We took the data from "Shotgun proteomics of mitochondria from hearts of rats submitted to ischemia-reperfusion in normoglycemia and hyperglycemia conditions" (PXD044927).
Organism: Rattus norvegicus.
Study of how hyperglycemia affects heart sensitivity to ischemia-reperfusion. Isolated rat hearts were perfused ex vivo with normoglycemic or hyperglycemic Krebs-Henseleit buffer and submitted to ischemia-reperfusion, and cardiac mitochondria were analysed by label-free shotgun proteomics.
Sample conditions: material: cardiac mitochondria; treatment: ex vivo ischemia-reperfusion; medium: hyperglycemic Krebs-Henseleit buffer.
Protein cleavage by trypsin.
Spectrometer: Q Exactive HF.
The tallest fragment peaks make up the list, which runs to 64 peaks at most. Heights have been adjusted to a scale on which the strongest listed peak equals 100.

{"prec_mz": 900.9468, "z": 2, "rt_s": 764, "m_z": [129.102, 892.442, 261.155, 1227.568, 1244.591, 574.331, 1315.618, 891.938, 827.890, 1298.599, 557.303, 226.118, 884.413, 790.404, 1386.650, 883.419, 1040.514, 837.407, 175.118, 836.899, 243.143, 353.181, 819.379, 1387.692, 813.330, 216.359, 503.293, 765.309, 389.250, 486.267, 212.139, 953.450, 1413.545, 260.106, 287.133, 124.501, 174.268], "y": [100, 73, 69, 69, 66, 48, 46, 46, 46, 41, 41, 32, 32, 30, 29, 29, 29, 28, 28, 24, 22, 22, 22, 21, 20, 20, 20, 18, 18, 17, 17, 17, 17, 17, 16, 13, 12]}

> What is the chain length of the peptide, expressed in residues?
17 residues in total.

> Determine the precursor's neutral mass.
1799.879 Da; that is (m/z − 1.00728) times 2.

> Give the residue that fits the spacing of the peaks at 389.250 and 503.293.
Observed 114.043, residue mass 114.043, matched to asparagine (N).

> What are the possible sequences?
#1 KTGQAAGFSYTDANKNK, probability 0.99

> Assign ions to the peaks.
y1-H2O 129.102, b2-H2O 212.139, y2-H2O 243.143, y2 261.155, int. TGQ 287.133, y3 389.250, b5 486.267, y4 503.293, b6 557.303, y5 574.331, y7 790.404, b16-NH3²⁺ 819.379, b16²⁺ 827.890, y16²⁺ 836.899, y16²⁺ isotope 837.407, parent-H2O²⁺ 891.938, parent-NH3²⁺ 892.442, b12 1227.568, y11 1244.591, b13 1298.599, y12 1315.618, y13 1386.650

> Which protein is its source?
Cytochrome c, somatic (Cycs, P62898), residues 40 to 56 (other genes whose proteins hold it: 1).

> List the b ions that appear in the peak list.
b5, b6, b12, b13 and b16.

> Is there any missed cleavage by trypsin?
2; cleavage was missed after K1 and K15.